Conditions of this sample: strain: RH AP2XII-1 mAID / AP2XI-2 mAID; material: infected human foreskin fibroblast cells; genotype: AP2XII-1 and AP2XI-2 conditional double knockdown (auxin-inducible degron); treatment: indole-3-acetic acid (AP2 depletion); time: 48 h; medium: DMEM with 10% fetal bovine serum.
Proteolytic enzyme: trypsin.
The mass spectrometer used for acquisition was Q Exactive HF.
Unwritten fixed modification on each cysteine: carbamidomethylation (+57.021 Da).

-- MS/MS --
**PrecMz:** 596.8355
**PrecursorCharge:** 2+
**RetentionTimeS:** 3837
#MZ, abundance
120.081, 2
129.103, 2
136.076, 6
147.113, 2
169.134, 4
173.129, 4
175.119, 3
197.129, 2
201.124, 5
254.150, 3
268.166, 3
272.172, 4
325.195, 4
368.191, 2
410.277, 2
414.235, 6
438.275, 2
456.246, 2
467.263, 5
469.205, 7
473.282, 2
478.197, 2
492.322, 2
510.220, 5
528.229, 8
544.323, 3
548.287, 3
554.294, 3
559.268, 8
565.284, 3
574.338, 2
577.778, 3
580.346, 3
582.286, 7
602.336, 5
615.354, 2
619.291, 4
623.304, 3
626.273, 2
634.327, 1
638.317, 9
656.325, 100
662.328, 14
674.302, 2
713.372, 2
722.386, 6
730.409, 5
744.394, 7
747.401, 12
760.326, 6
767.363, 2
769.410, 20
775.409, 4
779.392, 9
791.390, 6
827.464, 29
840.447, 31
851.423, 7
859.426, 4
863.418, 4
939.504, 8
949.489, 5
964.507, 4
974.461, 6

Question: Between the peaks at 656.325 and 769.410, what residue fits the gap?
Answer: The gap comes to 113.085. The residue that fits is leucine or isoleucine (L/I), residue mass 113.084.

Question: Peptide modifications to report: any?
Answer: No, none.

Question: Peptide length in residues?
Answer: 12 residues.

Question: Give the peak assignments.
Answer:
147.11: y1+ +K
559.27: y5+
656.33: y6+ +P
769.41: y7+ +L
840.45: y8+ +A
254.15: b3+ +VGP
638.32: y6-H2O+
129.10: a2+
169.13: int PV-CO
197.13: int PV
268.17: int PVA
510.22: int PPDAE

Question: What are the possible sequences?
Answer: VGPVALPPDAEK - confident

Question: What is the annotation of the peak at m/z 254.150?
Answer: The ion observed at m/z 254.150 is b3+. It represents the first 3 residues (VGP), charge 1+.

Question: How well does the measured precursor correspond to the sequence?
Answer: With a calculated m/z of 596.8322, the error comes to +5.5 ppm.

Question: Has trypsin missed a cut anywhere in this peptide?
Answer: The peptide contains none.

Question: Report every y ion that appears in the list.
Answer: y1, y5, y6, y7 and y8.